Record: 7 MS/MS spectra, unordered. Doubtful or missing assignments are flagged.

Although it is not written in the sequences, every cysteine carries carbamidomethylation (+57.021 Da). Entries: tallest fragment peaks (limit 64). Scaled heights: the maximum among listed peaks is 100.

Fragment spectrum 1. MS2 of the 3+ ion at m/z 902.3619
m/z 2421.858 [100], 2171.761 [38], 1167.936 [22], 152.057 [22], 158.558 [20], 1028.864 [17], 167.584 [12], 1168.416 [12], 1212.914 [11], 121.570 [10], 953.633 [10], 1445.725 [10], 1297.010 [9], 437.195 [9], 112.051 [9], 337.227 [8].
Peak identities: 437.195 -> y3 +MMR | 1028.864 -> y16++ | 2171.761 -> y17 +D | 2421.858 -> y19 +SY
Peptide call: LGLSYDDDEEEEEDEKQEDMMR
Conf.: about even
Observed mass: 2704.064 Da

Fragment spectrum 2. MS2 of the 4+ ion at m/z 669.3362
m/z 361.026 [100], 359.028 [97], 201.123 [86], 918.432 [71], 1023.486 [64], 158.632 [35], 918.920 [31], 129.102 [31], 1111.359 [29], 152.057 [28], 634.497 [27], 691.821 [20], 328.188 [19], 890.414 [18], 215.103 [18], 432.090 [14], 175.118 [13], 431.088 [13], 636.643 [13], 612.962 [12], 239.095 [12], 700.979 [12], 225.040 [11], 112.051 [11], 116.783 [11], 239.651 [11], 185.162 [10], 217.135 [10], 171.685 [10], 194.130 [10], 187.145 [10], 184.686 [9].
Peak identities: 175.118 -> y1 +R | 239.651 -> y3++ +FR | 1023.486 -> y8 | 691.821 -> y11++ +PFD | 918.432 -> y17++ | 215.103 -> b2 +VD | 328.188 -> b3 +I
Peptide call: VDILVNNAGGGGPKPFDMPMADFRR
Conf.: highly likely
Mass error: +0.0 ppm; Share of listed intensity explained: 25%; Source protein: 7alpha-hydroxysteroid dehydrogenase (hdhA, P0AET9); Residues: 89-113; Observed mass: 2673.316 Da

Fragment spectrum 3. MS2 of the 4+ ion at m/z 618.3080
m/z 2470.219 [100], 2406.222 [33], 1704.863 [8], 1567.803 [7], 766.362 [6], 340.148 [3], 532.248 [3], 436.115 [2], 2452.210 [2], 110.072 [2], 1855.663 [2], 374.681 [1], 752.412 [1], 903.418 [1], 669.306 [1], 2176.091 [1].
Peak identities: 532.248 -> y6 | 669.306 -> y7 +H | 766.362 -> y8 +P | 903.418 -> y9 +H | 1567.803 -> b15 | 1704.863 -> b16 +H | 374.681 -> y8-H2O++ | 2470.219 -> prec | 110.072 -> immonium H
Peptide call: GVRPTVRGTAM(ox)NPVDHPHGGGEGR
Conf.: about even
Observed mass: 2469.203 Da

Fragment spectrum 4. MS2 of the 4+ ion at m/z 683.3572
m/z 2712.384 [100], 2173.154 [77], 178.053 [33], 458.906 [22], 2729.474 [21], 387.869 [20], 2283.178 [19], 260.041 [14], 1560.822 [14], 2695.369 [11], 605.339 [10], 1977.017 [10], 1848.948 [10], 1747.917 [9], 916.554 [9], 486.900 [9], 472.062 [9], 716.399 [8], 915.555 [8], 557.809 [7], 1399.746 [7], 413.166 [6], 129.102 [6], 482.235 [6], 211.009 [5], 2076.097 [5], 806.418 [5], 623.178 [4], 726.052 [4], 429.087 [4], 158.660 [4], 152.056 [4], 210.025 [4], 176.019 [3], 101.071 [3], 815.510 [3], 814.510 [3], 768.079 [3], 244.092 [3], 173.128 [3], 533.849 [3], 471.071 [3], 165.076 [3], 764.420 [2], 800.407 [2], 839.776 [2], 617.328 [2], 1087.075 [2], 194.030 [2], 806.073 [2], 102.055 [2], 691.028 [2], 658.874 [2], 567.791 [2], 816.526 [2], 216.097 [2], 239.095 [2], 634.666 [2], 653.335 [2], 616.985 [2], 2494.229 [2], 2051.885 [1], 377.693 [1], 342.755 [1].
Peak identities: 557.809 -> y10++ | 1399.746 -> y13 +AVD | 764.420 -> y14++ +K | 1747.917 -> y16 +GY | 1848.948 -> y17 +T | 616.985 -> y17+++ | 1977.017 -> y18 +Q | 2076.097 -> y19 +V | 2173.154 -> y20 +P | 1087.075 -> y20++ | 806.073 -> y22+++ +DQ | 216.097 -> b2 +QS | 2283.178 -> y21-H2O | 413.166 -> b4-NH3 | 101.071 -> a1
Peptide call: QSVDQPVQTGYKAVDSMIPIGRGQR
Conf.: highly likely
Mass error: +2.9 ppm; Share of listed intensity explained: 30%; Source protein: ATP synthase subunit alpha (atpA, P0ABB2); Residues: 140-164; Observed mass: 2729.400 Da

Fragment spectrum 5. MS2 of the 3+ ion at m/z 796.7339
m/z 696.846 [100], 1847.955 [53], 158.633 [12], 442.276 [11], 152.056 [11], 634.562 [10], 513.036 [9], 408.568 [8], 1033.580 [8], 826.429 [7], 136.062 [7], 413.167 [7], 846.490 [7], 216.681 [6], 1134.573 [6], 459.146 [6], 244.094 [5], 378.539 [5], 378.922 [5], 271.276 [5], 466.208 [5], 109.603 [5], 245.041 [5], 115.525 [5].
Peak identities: 442.276 -> y4 | 826.429 -> y15++ | 1847.955 -> y17 +PV | 413.167 -> b4
Peptide call: (pyro)-QSVDQPVQTGYKAVDSM(ox)IPIGR
Conf.: about even
Observed mass: 2387.180 Da

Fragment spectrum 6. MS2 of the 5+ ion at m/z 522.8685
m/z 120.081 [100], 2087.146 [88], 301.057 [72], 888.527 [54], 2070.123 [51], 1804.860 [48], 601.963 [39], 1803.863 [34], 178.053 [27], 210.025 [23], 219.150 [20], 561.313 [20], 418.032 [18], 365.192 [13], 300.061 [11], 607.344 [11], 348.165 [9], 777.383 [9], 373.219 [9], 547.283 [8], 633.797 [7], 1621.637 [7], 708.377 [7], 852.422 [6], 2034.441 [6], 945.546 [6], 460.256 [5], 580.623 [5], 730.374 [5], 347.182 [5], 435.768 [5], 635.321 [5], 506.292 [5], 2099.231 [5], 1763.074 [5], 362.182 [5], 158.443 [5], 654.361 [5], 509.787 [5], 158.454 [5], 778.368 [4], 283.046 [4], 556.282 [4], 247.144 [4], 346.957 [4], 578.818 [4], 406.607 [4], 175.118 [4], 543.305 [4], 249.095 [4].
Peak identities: 175.118 -> y1 +R | 373.219 -> y3 +PT | 777.383 -> y7 | 509.787 -> y9++ +KL | 1803.863 -> y16 | 601.963 -> y16+++ | 365.192 -> b3 +QHV | 561.313 -> b5 +PV | 708.377 -> b6 +F | 249.095 -> b2-NH3 | 347.182 -> b3-H2O | 348.165 -> b3-NH3 | 543.305 -> b5-H2O | 120.081 -> immonium F | 1804.860 -> y16 M+1
Peptide call: QHVPVFVTDEM(ox)VGHKLGEFAPTR
Conf.: highly likely
Mass error: +0.0 ppm; Share of listed intensity explained: 38%; Source protein: Small ribosomal subunit protein uS19 (rpsS, P0A7U5); Residues: 56-78; Observed mass: 2609.306 Da

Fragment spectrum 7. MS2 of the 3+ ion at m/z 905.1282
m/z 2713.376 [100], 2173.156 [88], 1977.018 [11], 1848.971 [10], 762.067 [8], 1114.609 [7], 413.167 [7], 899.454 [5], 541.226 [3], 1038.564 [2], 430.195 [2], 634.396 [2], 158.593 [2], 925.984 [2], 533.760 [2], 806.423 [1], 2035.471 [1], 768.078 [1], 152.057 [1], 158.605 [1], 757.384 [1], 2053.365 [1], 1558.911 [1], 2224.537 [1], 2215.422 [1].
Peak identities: 1114.609 -> y10 | 1848.971 -> y17 | 1977.018 -> y18 +Q | 1038.564 -> y19++ +V | 2173.156 -> y20 +P | 413.167 -> b4 | 541.226 -> b5 +Q | 899.454 -> prec-NH3+++ | 2713.376 -> prec | 430.195 -> int(SVDQ)
Peptide call: (pyro)-QSVDQPVQTGYKAVDSMIPIGRGQR
Conf.: highly likely
Mass error: -0.9 ppm; Share of listed intensity explained: 89%; Source protein: ATP synthase subunit alpha (atpA, P0ABB2); Residues: 140-164; Observed mass: 2712.363 Da

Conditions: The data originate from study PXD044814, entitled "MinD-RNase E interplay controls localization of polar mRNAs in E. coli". Species of origin: Escherichia coli. The study asks which proteins localize E. coli mRNAs to the cell poles. Polar transcripts tagged with MS2 binding sites, or an untagged binding-site control, were expressed in a minicell-producing strain. Proteins bound to MS2-GFP were pulled down from purified minicells with anti-GFP and identified by LC-MS/MS. The protein sample was treated with trypsin for digestion. The instrument in this experiment was Q Exactive Plus. Fragment peaks have been charge-reduced to 1+ wherever their charge could be determined.